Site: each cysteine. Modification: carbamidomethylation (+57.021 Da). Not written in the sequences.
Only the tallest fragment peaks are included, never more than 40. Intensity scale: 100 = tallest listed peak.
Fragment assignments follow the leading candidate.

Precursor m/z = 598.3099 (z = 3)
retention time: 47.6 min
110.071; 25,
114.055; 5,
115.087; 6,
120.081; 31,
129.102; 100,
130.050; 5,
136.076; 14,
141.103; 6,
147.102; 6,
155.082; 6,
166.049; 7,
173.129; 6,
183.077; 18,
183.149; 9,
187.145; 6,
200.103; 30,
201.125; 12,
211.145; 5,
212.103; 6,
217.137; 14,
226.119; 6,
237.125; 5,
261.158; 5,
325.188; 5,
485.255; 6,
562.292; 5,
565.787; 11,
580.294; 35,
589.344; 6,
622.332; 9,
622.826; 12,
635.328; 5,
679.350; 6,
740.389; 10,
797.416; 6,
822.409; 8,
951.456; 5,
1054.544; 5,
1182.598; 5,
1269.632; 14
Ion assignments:
237.125,y2 +FA
1054.544,y9
1182.598,y10 +Q
1269.632,y11 +S
635.328,y11++
740.389,y13++ +PL
797.416,y14++ +N
200.103,b2 +AQ
183.077,b2-NH3
325.188,internal NPL
110.071,Imm-H
120.081,Imm-F
Proposed sequence: AQNPLSQADRPHQLFA
Assignment confidence: 90%
Modifications: none
Mass error: +3.5 ppm
Cleavages seen: 6 of 15
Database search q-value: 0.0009
Organism: Homo sapiens
Observed mass: 1791.908 Da

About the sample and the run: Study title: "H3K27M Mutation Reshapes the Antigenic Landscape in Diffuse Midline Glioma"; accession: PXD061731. This one is from Homo sapiens. Cell pellets lysed in CHAPS buffer; HLA-I complexes immunoprecipitated with W6/32 on magnetic protein A beads; acid elution, C18 cleanup, stepwise acetonitrile fractions pooled into three pools; nanoLC C18 90-min gradient, Orbitrap Exploris 480 DDA, HCD. Experimental condition: strain: BT245; material: cells; genotype: H3K27M knockout (mutant H3F3A allele disrupted); health: diffuse midline glioma, H3K27-altered; treatment: untreated; medium: tumour stem medium; extract: HLA class I immunoprecipitation (W6/32). The workflow contained no protease digestion step. The instrument in this experiment was Orbitrap Exploris 480; ions were fragmented by HCD.